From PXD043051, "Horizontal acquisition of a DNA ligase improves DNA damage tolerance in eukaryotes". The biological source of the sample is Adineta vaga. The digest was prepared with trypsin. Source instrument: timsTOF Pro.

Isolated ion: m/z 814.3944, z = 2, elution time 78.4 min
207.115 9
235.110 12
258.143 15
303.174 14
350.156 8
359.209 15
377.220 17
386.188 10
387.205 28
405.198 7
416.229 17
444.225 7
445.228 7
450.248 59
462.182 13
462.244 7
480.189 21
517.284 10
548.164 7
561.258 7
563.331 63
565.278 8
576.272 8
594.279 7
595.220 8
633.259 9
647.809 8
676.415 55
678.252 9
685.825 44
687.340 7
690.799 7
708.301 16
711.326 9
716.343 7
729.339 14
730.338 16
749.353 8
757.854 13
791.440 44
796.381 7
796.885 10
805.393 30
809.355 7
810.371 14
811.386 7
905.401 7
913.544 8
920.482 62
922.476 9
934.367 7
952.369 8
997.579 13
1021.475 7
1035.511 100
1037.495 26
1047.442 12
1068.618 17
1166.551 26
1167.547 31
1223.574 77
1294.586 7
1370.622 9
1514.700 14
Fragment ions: {"y2 +QR": 303.174, "y3 +F": 450.248, "y4 +L": 563.331, "y5 +L": 676.415, "y6 +D": 791.440, "y7 +E": 920.482, "y8 +D": 1035.511, "y9 +M": 1166.551, "y10 +G": 1223.574, "y11 +F": 1370.622, "y11 2+": 685.825, "y12 2+ +S": 729.339, "y13 +G": 1514.700, "y13 2+": 757.854, "b3 +IGS": 258.143, "b7": 708.301, "b9 +ED": 952.369, "b4-H2O": 387.205, "b5-H2O": 444.225, "b9-H2O": 934.367, "b10-H2O": 1047.442, "p-H2O 2+": 805.393, "internal SF-CO": 207.115, "internal SF": 235.110, "y9 13C": 1167.547}
Putative peptide: IGSFGMDEDLLFQR, 99%
Molecular formula: C72H110N18O23S
Mass error: +1.9 ppm
Share of listed intensity explained: 66%
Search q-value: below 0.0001
Order not fixed by the main ion series: Q13-R14